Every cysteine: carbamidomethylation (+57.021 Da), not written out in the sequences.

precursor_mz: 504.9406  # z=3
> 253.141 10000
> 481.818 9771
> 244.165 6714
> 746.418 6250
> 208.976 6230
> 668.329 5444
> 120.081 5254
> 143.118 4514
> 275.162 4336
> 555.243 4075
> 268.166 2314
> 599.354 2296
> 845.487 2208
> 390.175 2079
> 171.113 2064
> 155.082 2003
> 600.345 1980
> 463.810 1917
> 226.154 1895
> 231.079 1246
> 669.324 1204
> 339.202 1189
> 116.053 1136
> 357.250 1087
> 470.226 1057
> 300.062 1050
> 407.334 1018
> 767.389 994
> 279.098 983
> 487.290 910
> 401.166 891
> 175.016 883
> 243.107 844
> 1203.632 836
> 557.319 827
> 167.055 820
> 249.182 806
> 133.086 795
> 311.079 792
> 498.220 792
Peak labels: 244.165: y2 +PK, 357.250: y3 +L, 599.354: y5 +NQ, 746.418: y6 +F, 845.487: y7 +V, 171.113: b2 +AV, 401.166: b4 +DD, 498.220: b5 +P, 555.243: b6 +G, 668.329: b7 +L, 767.389: b8 +V, 226.154: y2-H2O, 143.118: a2, 470.226: a5, 155.082: int(PG), 243.107: int(NQ), 268.166: int(PGL), 339.202: int(QLP), 390.175: int(FNQ), 120.081: imm. F
Sequence: AVDDPGLVFNQLPK (very high)
Mods: none; Mass error: +1.0 ppm; Intensity explained: 53%; Bonds covered: 9 of 13; Organism: Homo sapiens; Neutral mass: 1511.800 Da

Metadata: The sample material stems from Homo sapiens. The digesting enzyme was trypsin. Fragmentation type: HCD.